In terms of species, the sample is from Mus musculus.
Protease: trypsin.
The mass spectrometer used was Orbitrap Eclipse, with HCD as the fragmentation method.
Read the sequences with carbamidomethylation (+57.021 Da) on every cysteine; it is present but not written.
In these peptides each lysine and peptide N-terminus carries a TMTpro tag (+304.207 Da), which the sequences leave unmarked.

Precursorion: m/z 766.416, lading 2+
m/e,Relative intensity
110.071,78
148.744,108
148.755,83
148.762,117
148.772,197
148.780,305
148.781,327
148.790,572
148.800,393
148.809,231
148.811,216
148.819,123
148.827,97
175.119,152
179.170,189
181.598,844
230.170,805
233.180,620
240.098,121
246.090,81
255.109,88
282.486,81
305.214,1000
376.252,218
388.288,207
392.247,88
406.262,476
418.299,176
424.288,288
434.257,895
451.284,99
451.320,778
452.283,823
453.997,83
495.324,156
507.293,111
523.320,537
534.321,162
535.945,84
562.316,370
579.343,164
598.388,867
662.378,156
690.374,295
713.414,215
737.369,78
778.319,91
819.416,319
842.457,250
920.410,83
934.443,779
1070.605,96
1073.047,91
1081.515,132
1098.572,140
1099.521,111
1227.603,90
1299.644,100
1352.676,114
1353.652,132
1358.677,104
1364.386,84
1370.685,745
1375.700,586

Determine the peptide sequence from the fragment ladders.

Precursor m/z = 766.416, charge = 2+, neutral mass = 1530.817 Da.

y ladder (C-terminus first), start = water + proton (19.018):
y1 451.320: +432.302 = K(+304.21)
y2 598.388: +147.068 = F
y3 713.414: +115.026 = D
y4 842.457: +129.043 = E
y6 1098.572: +256.115 = possibly Q + Q
Delta (MH+ - last y): 433.25 = E with the terminal +304.21

b series read N-terminus first; origin at a proton (1.007):
b1 434.257: +433.250 = E with the terminal +304.21
b2 562.316: +128.059 = Q
b3 690.374: +128.058 = Q
b4 819.416: +129.042 = E
b5 934.443: +115.027 = D
b6 1081.515: +147.072 = F
Taking water and the last b ion from MH+ leaves 432.30 = K(+304.21)

The matched sequence, EQQEDFK, has a theoretical mass of 1530.818 Da.

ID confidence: firm, 99%
Annotated peaks:
- 305.214: cleaved tag
- 434.257: b1
- 598.388: y2
- 934.443: b5
- 451.320: y1
- 406.262: a1
- 562.316: b2
- 819.416: b4
- 690.374: b3
- 842.457: y4
- 713.414: y3
- 534.321: a2
- 662.378: a3
- 1098.572: y6
- 1081.515: b6